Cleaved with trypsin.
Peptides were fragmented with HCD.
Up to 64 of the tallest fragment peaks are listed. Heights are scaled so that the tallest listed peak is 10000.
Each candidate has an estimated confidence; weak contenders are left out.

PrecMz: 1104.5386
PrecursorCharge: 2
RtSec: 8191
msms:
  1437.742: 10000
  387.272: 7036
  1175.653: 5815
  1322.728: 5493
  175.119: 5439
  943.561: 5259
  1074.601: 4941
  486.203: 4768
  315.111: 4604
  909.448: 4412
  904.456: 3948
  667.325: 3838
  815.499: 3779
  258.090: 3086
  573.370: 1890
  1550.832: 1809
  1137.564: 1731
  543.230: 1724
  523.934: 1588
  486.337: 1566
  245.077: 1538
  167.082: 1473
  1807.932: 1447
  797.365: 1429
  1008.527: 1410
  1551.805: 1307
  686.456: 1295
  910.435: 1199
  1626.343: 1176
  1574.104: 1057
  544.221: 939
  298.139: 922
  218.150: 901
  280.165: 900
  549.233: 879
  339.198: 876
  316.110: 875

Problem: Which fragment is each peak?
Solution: 175.119 (y1) | 245.077 (b2) | 258.090 (int(PC(cam))) | 315.111 (int(GPC(cam))) | 387.272 (y3) | 486.203 (int(PC(cam)LD)) | 486.337 (y4) | 573.370 (y5) | 686.456 (y6) | 815.499 (y7) | 904.456 (y15(2+)) | 943.561 (y8) | 1074.601 (y9) | 1175.653 (y10) | 1322.728 (y11) | 1437.742 (y12) | 1550.832 (y13) | 1807.932 (y15)

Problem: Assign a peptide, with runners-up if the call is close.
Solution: EDVGPC(cam)LDFTMQELSVLVR (confidence 99%)

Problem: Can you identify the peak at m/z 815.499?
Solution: What appears at m/z 815.499 is y7, namely the last 7 residues (ELSVLVR), charge 1+.

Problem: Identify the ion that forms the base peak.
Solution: m/z 1437.742 corresponds to y12, i.e. the last 12 residues (DFTMQELSVLVR), charge 1+.